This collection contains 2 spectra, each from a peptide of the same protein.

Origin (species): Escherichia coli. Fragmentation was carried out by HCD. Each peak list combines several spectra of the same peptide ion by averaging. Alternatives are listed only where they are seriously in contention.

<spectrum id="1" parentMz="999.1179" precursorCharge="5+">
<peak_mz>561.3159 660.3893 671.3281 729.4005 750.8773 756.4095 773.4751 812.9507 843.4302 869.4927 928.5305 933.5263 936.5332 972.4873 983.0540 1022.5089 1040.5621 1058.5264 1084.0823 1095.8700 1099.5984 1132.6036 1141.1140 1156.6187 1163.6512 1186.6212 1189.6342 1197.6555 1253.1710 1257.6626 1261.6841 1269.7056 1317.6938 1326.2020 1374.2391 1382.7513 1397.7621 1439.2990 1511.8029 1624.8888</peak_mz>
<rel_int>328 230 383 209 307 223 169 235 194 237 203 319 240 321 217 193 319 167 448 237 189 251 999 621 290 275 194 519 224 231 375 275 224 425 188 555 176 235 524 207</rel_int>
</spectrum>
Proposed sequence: MNLEKINELTAQDMAGVNAAILEQLNSDVQLINQLGYYIVSGGGKR (0.99)
Ions assigned: 561.3159 [y6], 660.3893 [y7], 729.4005 [b6], 750.8773 [b13++], 756.4095 [y14++], 773.4751 [y8], 812.9507 [y15++], 869.4927 [y16++], 933.5263 [y17++], 936.5332 [y9], 972.4873 [b8], 983.0540 [y18++], 1022.5089 [b19++], 1040.5621 [y19++], 1084.0823 [y20++], 1099.5984 [y10], 1132.6036 [y21-NH3++], 1141.1140 [y21++], 1156.6187 [y11], 1186.6212 [b10], 1197.6555 [y22++], 1253.1710 [y23-NH3++], 1257.6626 [b11], 1261.6841 [y23++], 1269.7056 [y12], 1317.6938 [y24-NH3++], 1326.2020 [y24++], 1374.2391 [y25-NH3++], 1382.7513 [y25++], 1397.7621 [y13], 1439.2990 [y26++], 1511.8029 [y14], 1624.8888 [y15]

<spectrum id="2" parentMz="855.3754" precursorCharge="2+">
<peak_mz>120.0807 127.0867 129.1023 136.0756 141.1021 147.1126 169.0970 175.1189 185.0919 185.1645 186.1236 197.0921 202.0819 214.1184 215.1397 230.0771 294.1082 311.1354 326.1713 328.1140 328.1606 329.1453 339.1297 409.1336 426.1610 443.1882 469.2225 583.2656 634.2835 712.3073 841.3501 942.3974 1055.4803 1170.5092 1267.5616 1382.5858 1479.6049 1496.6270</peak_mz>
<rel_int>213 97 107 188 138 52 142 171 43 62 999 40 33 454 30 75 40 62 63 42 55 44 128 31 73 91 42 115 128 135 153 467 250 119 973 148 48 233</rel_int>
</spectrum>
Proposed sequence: NVNDPDITEENYMR (0.99)
Ions assigned: 136.0756 [imm. Y], 175.1189 [y1], 186.1236 [a2], 197.0921 [b2-NH3], 202.0819 [internal ND-CO], 214.1184 [b2], 215.1397 [internal IT], 230.0771 [internal ND], 311.1354 [b3-NH3], 326.1713 [internal PDI], 328.1140 [internal DPD], 328.1606 [b3], 329.1453 [internal VND], 426.1610 [b4-NH3], 443.1882 [b4], 469.2225 [y3], 583.2656 [y4], 634.2835 [y10++], 712.3073 [y5], 841.3501 [y6], 942.3974 [y7], 1055.4803 [y8], 1170.5092 [y9], 1267.5616 [y10], 1382.5858 [y11], 1479.6049 [y12-NH3], 1496.6270 [y12]

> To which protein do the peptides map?
Octaprenyl diphosphate synthase (ispB, P0AD57).

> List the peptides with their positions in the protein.
MNLEKINELTAQDMAGVNAAILEQLNSDVQLINQLGYYIVSGGGKR (1-46), NVNDPDITEENYMR (152-165).

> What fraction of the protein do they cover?
Sequence coverage is 19% (60 of 323 residues).